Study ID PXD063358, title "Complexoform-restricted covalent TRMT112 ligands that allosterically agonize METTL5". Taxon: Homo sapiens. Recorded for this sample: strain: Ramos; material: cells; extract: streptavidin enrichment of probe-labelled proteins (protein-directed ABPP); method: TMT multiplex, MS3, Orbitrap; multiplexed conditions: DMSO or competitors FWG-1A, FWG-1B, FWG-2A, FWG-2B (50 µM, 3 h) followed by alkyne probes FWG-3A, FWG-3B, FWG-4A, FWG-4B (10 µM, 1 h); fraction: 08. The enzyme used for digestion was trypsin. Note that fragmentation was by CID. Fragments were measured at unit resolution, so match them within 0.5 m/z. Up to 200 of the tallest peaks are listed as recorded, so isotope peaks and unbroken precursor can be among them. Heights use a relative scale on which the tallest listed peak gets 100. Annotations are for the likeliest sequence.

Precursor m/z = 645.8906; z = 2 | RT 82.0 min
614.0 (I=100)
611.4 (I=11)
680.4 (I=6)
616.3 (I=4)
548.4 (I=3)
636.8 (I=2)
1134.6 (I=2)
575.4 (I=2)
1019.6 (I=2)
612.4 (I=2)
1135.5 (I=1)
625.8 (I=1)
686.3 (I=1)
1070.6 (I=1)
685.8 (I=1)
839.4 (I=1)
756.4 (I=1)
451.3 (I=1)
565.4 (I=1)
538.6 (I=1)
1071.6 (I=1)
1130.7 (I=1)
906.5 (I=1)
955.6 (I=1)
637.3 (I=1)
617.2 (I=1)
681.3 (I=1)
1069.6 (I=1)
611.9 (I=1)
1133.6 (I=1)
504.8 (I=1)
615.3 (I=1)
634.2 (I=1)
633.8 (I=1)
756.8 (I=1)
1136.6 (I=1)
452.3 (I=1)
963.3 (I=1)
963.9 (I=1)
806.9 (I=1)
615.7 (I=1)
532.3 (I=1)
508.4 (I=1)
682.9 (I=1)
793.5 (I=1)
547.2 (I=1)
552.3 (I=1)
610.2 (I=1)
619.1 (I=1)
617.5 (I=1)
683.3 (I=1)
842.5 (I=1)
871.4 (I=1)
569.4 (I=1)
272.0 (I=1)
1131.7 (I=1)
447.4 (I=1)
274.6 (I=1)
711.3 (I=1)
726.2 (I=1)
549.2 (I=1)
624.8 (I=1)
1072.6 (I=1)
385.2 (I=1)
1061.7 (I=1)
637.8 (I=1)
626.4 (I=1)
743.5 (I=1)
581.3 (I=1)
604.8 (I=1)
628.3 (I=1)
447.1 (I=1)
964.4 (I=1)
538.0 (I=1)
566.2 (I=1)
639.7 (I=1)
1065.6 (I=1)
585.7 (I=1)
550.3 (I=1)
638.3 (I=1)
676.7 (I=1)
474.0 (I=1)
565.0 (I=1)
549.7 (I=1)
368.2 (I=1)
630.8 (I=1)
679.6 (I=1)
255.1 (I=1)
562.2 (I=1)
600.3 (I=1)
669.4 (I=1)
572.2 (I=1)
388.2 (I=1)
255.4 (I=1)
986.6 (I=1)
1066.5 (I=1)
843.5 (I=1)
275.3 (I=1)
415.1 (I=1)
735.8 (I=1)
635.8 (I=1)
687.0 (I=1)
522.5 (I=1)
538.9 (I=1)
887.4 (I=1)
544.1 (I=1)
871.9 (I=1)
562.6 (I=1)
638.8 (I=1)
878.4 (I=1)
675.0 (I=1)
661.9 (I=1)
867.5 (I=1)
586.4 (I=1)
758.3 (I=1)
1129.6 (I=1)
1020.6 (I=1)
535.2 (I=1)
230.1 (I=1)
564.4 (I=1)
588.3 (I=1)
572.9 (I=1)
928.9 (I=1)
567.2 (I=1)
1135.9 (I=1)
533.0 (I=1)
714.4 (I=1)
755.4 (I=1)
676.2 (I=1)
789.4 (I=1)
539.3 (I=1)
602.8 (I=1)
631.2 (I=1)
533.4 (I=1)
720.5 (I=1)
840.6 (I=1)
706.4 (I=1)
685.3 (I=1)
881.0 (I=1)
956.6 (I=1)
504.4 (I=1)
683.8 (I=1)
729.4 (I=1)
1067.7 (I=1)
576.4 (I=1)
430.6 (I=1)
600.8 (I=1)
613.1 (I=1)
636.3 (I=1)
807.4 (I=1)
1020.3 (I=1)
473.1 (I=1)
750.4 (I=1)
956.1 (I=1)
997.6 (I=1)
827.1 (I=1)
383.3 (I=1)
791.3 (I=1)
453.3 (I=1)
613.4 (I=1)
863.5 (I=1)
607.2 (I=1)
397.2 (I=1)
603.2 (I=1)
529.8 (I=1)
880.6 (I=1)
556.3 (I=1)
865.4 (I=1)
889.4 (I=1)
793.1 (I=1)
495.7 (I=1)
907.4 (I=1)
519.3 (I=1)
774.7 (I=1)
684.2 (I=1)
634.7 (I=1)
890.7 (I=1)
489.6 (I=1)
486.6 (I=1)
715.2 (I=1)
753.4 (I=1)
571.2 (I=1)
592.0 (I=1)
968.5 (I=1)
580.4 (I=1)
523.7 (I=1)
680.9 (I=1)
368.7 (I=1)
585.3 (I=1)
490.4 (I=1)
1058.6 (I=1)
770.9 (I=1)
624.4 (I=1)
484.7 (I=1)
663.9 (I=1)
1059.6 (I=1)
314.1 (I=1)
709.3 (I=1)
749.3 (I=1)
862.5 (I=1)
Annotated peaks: 611.4 -> y5, 680.4 -> b3 +(+304.21)-M(+15.99)ID, 548.4 -> b2-NH3, 549.2 -> b2-NH3 isotope
Proposed peptides:
- (+304.21)-M(+15.99)IDLIIPR 0.90
Modifications: a TMTpro tag on the N-terminus and oxidation on M1; Monoisotopic mass: 1289.7702 Da; Mass error: -2.7 ppm; Matched intensity: 11%; Protein: Delta-1-pyrroline-5-carboxylate synthase (ALDH18A1, P54886); Position in protein: 551-558; Precursor neutral mass: 1289.767 Da